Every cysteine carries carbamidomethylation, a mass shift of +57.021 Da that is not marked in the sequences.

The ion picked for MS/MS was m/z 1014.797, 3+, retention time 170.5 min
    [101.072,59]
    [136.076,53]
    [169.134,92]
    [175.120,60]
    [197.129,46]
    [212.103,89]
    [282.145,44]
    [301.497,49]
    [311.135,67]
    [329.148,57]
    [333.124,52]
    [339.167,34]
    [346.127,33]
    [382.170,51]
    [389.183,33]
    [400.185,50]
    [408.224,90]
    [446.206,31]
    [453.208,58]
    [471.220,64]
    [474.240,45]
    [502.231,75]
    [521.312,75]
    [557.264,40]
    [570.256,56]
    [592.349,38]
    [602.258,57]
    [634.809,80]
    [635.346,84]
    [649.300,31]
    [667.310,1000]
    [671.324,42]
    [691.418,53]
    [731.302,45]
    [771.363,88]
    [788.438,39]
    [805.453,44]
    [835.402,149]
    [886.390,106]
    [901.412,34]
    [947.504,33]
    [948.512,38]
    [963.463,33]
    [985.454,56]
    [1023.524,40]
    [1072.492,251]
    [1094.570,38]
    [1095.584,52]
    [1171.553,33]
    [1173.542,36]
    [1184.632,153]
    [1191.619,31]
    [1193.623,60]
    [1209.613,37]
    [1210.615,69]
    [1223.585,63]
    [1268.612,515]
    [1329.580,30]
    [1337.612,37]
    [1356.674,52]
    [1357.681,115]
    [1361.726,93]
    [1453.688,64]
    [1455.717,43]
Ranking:
#1 EAQAAMEGLNGQDLM[Oxidation]GQPISVDW[Trp->Kynurenin]CFVR - 35%
#2 another sequence or form - 65%
Observed mass: 3041.369 Da
Peak identities:
    [101.072,59] imm. Q
    [136.076,53] ?
    [169.134,92] ?
    [175.120,60] y1+
    [197.129,46] ?
    [212.103,89] ?
    [282.145,44] ?
    [301.497,49] ?
    [311.135,67] b3-H2O+
    [329.148,57] b3+
    [333.124,52] ?
    [339.167,34] ?
    [346.127,33] ?
    [382.170,51] b4-H2O+
    [389.183,33] ?
    [400.185,50] b4+
    [408.224,90] ?
    [446.206,31] ?
    [453.208,58] b5-H2O+
    [471.220,64] b5+
    [474.240,45] ?
    [502.231,75] ?
    [521.312,75] ?
    [557.264,40] ?
    [570.256,56] ?
    [592.349,38] ?
    [602.258,57] b6+
    [634.809,80] ?
    [635.346,84] ?
    [649.300,31] ?
    [667.310,1000] ?
    [671.324,42] ?
    [691.418,53] ?
    [731.302,45] b7+
    [771.363,88] y5+
    [788.438,39] ?
    [805.453,44] ?
    [835.402,149] ?
    [886.390,106] y6+
    [901.412,34] b9+
    [947.504,33] ?
    [948.512,38] ?
    [963.463,33] ?
    [985.454,56] y7+
    [1023.524,40] ?
    [1072.492,251] ?
    [1094.570,38] ?
    [1095.584,52] ?
    [1171.553,33] ?
    [1173.542,36] ?
    [1184.632,153] ?
    [1191.619,31] ?
    [1193.623,60] ?
    [1209.613,37] ?
    [1210.615,69] ?
    [1223.585,63] ?
    [1268.612,515] ?
    [1329.580,30] ?
    [1337.612,37] ?
    [1356.674,52] ?
    [1357.681,115] ?
    [1361.726,93] ?
    [1453.688,64] ?
    [1455.717,43] ?

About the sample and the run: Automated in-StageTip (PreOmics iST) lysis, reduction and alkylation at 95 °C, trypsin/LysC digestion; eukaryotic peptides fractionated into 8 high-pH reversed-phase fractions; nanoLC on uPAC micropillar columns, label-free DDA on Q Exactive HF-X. Digest: trypsin. Fragmentation technique: HCD.